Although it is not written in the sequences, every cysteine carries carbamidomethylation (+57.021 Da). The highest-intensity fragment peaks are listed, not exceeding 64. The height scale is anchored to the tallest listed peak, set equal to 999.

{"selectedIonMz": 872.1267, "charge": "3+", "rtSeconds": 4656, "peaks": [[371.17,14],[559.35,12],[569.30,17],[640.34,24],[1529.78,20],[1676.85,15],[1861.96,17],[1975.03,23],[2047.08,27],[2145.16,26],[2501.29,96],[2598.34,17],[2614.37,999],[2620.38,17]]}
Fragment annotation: 559.35 (y(5)), 1529.78 (y(14)), 1676.85 (y(15) +F), 1861.96 (y(17) +NA), 1975.03 (y(18) +I), 2145.16 (y(20) +VA), 2501.29 (y(23) +PCV), 371.17 (b(3) +LPC), 569.30 (b(5) +VV), 640.34 (b(6) +A), 2614.37 (p)
Interpretation: LPCVVAINAFPTDTKAELDLVEAK
Chance of being right: 0.90
Chemical formula: C117H192N28O37S
Mass error: -5.4 ppm
Share of listed intensity explained: 95%
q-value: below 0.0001
Residues whose order the peaks leave open: P2-C3, N8-A9, P11-D19, L20-K24

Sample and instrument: The proteins were cleaved with trypsin.